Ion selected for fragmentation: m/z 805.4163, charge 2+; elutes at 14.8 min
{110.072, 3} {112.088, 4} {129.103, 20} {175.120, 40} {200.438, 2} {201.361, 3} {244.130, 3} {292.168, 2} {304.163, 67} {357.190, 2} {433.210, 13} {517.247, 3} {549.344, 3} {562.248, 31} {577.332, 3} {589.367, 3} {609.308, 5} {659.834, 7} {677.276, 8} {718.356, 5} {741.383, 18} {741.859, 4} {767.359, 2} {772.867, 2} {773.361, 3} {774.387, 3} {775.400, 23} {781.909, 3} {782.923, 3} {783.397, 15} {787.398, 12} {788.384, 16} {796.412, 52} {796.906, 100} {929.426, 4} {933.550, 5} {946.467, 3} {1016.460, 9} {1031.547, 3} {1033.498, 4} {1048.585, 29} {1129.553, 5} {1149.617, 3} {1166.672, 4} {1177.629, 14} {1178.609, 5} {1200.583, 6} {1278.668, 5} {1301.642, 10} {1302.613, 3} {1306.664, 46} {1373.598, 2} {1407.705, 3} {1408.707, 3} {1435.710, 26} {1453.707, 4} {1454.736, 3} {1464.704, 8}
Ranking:
1) KYTALSLRDEEER [99%]
PTMs: none | Share of listed intensity explained: 75% | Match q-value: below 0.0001 | Species: Nitratidesulfovibrio vulgaris | Residues whose order the peaks leave open: K1-Y2, A4-L5, L7-R8
Labelled peaks:
796.906,precursor-NH3^2+
304.163,y(2)
796.412,precursor-H2O^2+
1306.664,b(11)
175.120,y(1)
562.248,y(4)
1048.585,b(9)
1435.710,b(12)
1177.629,b(10)
433.210,y(3)
1301.642,y(11)-NH3
1016.460,y(8)-NH3
677.276,y(5)
1464.704,y(12)-NH3
659.834,y(11)^2+
1200.583,y(10)-NH3
1278.668,a(11)
718.356,b(12)^2+
1129.553,y(9)-NH3
933.550,b(8)
609.308,y(10)^2+
1033.498,y(8)
112.088,immonium R-NH3
929.426,y(7)-NH3
946.467,y(7)
577.332,b(5)
549.344,a(5)
1031.547,b(9)-NH3
517.247,y(8)^2+
292.168,b(2)

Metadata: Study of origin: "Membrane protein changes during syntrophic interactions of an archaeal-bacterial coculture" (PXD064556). Species listed for the study: Nitratidesulfovibrio vulgaris str. Hildenborough and Methanococcus maripaludis S2. The sample: material: whole cells; medium: CCMA medium, anaerobic, 37 °C; time: stationary phase. The digestion used trypsin. The measurements used Orbitrap Exploris 480 as the mass spectrometer and HCD for fragmentation.